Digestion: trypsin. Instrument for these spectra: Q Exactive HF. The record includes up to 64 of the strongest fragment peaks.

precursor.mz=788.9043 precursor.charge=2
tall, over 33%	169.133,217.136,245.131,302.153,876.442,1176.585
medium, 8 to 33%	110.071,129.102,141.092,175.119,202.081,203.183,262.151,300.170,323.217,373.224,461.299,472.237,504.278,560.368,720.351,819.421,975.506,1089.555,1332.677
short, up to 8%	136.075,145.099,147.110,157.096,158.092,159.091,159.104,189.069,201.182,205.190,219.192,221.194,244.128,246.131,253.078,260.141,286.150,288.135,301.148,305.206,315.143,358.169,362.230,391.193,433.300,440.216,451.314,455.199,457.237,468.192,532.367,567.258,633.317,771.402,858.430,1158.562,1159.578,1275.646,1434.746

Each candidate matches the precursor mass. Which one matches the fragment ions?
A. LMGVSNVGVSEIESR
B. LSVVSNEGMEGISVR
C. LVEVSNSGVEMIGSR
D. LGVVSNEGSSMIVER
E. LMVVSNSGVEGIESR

Result: A, LMGVSNVGVSEIESR.

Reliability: 99%
Peaks accounted for: 876.44 (y8); 1176.59 (y11); 302.15 (b3); 217.14 (a2); 245.13 (b2); 175.12 (y1); 720.35 (y6); 262.15 (y2); 975.51 (y9); 1332.68 (y13); 1089.56 (y10); 129.10 (int GV-CO); 819.42 (y7); 504.28 (y4); 202.08 (int SN); 157.10 (int GV); 189.07 (int MG); 391.19 (y3); 244.13 (int GVS); 633.32 (y5); 1275.65 (y12); 358.17 (int GVSN); 301.15 (int VSN); 288.14 (int MGV); 158.09 (y1-NH3); 858.43 (y8-H2O); 1158.56 (y11-H2O)